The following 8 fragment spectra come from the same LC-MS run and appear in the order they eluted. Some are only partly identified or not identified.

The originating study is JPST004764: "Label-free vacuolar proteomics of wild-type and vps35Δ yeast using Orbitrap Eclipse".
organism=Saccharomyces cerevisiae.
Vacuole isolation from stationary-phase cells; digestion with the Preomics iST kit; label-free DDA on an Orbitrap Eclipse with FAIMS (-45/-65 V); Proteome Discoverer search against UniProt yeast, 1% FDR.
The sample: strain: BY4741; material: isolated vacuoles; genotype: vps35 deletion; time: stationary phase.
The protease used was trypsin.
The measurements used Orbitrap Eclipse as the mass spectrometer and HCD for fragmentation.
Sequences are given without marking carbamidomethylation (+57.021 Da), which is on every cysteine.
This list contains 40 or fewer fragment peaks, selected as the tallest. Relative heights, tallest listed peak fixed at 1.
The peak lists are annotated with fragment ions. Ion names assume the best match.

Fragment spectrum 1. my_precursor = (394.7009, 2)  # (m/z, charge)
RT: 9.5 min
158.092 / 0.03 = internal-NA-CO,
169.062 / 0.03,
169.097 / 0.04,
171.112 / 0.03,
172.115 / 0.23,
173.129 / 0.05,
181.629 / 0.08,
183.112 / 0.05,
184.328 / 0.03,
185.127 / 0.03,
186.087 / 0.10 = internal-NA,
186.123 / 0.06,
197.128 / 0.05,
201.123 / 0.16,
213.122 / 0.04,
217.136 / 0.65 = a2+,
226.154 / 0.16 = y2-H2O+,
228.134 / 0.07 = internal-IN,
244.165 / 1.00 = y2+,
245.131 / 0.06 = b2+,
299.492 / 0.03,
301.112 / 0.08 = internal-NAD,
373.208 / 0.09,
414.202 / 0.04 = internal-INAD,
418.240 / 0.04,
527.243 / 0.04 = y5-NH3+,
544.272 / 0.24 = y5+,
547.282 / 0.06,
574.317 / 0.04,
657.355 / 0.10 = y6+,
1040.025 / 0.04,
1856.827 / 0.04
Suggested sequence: MINADPK (0.90)
Mods: none
Protein: Cysteine desulfurase, mitochondrial (NFS1, P25374)

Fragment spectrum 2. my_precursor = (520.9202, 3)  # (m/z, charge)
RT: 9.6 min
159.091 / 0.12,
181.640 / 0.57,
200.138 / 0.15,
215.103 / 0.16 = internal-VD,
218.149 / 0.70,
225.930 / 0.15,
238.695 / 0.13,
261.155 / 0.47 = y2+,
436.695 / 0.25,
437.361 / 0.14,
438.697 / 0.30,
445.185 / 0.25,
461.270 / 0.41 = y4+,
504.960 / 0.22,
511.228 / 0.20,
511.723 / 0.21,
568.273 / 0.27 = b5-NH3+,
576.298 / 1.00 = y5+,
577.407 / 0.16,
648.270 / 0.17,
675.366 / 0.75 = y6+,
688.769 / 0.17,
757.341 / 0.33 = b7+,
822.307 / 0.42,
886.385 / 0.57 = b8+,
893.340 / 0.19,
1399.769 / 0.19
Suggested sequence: KVDQNDGEVDTVNK (0.90)
Mods: none
Protein: Ino eighty subunit 1 (IES1, P43579)

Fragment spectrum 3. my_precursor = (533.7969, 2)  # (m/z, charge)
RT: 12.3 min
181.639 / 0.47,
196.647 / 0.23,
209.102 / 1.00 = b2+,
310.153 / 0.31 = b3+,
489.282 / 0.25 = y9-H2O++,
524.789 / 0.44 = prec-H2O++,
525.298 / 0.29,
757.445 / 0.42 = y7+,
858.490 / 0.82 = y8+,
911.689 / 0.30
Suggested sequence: AHTGPITEIK (0.60)

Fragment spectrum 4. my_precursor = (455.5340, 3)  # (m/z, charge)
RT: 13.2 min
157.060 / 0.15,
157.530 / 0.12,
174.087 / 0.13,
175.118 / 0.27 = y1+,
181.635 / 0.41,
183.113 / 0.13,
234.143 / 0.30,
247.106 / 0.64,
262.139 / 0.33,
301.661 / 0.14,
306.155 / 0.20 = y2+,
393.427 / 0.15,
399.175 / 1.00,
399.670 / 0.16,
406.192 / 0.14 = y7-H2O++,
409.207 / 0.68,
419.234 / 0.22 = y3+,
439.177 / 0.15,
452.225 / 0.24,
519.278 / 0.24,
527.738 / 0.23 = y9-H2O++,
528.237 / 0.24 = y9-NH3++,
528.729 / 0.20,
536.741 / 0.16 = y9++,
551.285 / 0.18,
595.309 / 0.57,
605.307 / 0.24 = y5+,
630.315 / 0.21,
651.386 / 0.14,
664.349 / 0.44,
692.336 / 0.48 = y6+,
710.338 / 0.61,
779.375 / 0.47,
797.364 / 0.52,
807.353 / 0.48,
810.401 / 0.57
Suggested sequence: EYENHSGELMR (0.99)
Mods: none
Protein: Structural maintenance of chromosomes protein 1 (SMC1, P32908)

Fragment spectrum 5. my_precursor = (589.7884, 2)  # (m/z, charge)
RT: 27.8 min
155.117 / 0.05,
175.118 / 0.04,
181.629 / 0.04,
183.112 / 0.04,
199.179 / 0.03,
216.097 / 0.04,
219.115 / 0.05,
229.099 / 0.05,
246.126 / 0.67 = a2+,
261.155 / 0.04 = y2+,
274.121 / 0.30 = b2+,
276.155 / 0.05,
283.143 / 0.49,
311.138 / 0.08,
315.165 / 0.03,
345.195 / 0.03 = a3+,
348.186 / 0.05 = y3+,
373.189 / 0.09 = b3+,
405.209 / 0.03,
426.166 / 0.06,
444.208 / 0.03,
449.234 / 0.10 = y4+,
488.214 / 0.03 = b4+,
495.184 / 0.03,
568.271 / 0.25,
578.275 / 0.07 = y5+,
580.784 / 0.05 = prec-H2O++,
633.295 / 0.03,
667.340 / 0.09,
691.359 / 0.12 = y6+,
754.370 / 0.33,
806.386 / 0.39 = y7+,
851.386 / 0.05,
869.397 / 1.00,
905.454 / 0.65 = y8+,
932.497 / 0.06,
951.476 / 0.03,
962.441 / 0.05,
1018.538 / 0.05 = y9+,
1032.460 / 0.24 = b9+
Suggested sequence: CLVDLETSNK (0.99)
Mods: only the fixed ones
Protein: E3 ubiquitin-protein ligase PEP5 (PEP5, P12868)

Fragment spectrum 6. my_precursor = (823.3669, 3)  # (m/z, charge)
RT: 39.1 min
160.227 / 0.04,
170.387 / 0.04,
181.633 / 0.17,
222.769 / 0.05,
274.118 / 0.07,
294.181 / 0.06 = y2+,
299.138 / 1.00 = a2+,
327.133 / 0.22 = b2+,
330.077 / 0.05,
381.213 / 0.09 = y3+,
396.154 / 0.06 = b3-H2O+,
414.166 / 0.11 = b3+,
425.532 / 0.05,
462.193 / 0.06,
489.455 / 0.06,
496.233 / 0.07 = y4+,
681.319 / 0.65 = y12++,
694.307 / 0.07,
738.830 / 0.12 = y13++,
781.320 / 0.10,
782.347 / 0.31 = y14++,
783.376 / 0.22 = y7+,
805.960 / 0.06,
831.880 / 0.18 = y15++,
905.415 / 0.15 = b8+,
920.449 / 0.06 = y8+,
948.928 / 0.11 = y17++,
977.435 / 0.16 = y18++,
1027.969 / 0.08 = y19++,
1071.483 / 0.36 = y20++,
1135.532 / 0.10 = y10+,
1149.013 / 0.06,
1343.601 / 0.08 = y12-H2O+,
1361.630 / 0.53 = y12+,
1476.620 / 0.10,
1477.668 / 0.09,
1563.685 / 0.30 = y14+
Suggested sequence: YYSTGSFVSDPETNHSVTDSFK (0.99)
Mods: none
Protein: 2-acyl-1-lysophosphatidylinositol acyltransferase (CST26, P38226)

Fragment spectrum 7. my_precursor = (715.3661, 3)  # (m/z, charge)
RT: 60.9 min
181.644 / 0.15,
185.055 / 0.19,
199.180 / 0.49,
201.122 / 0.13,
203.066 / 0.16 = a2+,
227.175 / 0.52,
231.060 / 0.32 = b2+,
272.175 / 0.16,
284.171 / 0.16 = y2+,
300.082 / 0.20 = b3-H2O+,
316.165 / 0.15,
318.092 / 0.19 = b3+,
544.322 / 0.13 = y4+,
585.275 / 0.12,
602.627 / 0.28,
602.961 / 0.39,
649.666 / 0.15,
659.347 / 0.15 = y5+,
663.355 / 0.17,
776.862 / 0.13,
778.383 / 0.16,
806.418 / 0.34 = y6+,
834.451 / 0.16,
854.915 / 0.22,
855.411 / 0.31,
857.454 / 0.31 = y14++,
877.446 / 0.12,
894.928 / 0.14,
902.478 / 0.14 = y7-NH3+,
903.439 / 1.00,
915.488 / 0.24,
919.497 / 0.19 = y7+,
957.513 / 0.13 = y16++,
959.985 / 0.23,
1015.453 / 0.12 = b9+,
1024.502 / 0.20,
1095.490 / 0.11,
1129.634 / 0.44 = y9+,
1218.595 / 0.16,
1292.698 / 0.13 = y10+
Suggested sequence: DDSINVAHYPLLFDFLHK (0.99)
Mods: none
Protein: Biogenesis of lysosome-related organelles complex 1 subunit VAB2 (VAB2, P40003)

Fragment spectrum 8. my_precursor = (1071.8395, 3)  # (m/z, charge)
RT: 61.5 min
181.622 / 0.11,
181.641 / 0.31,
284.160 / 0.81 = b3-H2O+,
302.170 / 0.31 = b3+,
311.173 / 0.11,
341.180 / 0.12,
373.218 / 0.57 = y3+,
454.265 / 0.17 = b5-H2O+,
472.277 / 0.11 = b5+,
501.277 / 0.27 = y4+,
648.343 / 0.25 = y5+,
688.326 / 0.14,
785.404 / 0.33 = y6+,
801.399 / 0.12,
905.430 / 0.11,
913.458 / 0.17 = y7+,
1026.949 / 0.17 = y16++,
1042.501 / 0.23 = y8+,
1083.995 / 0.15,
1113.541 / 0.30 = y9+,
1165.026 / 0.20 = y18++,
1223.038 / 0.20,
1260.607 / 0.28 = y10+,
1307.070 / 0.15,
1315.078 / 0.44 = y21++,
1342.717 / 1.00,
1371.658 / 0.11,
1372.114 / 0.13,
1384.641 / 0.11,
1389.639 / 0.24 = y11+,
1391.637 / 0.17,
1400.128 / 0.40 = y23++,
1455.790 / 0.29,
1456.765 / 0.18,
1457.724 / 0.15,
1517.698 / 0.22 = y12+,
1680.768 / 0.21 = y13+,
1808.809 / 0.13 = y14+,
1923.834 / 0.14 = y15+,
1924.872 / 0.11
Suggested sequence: STLLGLGQDYLEDQYQEFAEQHFQPTR (0.99)
Mods: none
Protein: Uncharacterized membrane protein YLR326W (YLR326W, Q06170)